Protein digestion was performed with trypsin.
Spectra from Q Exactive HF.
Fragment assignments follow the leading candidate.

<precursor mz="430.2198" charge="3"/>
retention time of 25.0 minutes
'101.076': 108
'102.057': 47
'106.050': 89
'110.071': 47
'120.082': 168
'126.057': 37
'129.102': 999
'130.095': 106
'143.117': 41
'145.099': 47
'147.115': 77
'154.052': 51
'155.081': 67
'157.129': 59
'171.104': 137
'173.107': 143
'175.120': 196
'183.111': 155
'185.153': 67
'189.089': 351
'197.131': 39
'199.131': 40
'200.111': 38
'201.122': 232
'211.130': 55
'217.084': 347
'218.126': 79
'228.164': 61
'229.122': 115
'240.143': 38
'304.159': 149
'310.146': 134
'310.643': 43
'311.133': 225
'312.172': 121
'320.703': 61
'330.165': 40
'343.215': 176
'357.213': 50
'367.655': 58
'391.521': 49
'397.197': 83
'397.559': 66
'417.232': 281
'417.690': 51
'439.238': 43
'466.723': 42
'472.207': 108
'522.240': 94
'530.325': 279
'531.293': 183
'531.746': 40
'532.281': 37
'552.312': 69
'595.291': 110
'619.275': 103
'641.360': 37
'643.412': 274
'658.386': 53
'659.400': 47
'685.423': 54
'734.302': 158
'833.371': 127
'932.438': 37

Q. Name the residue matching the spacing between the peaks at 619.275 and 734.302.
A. For a gap of 115.027, the match is aspartate (D), with residue mass 115.027.

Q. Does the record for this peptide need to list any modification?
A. Affirmative: carbamidomethylation on C8.

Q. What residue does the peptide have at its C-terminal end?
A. Residue: arginine (R).

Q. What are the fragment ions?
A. 175.120 = y1 +R, 472.207 = y3 +C(cam)H, 619.275 = y4 +F, 734.302 = y5 +D, 367.655 = y5(2+), 833.371 = y6 +V, 932.438 = y7 +V, 466.723 = y7(2+), 595.291 = y9(2+) +KE, 397.197 = y9(3+), 357.213 = b3 +VKE, 522.240 = y8-H2O(2+), 110.071 = immonium H, 120.082 = immonium F

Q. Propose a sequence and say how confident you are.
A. {"VKEVVDFC(cam)HR": "firm"}